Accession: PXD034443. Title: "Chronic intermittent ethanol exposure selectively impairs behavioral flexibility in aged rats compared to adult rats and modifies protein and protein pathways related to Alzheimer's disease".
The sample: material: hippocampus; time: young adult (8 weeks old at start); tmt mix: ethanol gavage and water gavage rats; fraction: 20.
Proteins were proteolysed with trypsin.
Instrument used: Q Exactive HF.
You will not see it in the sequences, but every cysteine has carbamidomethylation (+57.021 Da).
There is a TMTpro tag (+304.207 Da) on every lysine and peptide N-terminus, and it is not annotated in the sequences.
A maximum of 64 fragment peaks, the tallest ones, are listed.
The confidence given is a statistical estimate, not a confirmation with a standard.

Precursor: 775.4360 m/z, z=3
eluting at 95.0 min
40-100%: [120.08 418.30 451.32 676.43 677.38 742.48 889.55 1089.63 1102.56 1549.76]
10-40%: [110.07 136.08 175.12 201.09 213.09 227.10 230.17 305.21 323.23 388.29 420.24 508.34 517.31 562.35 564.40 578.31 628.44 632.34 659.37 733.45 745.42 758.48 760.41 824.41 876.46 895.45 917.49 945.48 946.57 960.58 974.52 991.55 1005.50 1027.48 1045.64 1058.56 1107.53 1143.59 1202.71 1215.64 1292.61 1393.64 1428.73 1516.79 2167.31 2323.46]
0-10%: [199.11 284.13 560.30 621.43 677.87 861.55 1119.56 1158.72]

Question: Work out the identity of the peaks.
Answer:
451.32,y1
676.43,y3
733.45,y4
991.55,y7
418.30,b1
628.44,b3
742.48,b5
889.55,b6
960.58,b7
1089.63,b8
1202.71,b9
562.35,y2-NH3
974.52,y7-NH3
861.55,a6
120.08,immonium F
305.21,cleaved tag

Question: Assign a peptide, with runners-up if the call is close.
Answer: LPLGGFAELMGSNGPQK
Chance of being right: 0.99

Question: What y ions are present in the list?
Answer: y1, y3, y4 and y7.